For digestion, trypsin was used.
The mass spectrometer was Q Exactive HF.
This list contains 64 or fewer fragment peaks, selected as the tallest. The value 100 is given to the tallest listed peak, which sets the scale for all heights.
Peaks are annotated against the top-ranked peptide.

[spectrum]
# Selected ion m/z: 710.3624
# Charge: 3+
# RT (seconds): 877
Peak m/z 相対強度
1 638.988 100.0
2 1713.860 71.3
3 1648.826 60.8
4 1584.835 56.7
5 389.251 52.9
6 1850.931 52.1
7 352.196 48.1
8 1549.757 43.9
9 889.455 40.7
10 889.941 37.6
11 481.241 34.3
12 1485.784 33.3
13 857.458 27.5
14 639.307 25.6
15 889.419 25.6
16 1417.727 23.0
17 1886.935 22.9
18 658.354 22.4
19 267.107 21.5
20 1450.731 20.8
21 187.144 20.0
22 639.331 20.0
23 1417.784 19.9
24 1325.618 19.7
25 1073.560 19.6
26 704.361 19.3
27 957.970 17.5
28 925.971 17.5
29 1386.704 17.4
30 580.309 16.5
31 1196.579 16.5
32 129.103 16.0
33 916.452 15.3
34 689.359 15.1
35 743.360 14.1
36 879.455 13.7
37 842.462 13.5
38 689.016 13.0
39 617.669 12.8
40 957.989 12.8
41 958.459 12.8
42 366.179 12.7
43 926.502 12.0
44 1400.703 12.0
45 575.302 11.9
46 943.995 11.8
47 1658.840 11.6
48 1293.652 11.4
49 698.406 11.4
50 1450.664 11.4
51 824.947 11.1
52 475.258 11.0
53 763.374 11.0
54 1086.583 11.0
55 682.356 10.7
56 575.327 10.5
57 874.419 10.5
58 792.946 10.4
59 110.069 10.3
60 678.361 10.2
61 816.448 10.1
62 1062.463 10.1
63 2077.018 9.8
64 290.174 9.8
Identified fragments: 110.07 = Imm-H; 187.14 = a2; 352.20 = b3; 366.18 = HEV internal; 389.25 = y3; 481.24 = b4; 580.31 = b5; 639.31 = b12-NH3^2; 658.35 = y6-CH4SO; 704.36 = b13^2; 889.46 = y16^2; 925.97 = y17-CH4SO^2; 957.97 = y17^2; 1386.70 = y13-CH4SO; 1549.76 = y14; 1584.84 = y15-CH4SO; 1648.83 = y15; 1850.93 = y17-CH4SO
Plausible peptides: {"TLHEVVSGERDALM[Oxidation]ADITR": "90%"}
Modifications: oxidation on M14
Formula: C88H149N27O32S
Monoisotopic mass: 2128.0583 Da
Explained intensity: 40%
Cleavages seen: 6 of 18
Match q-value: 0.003
Order taken from the database: T1-L2, V6-L13, M14-D16, I17-R19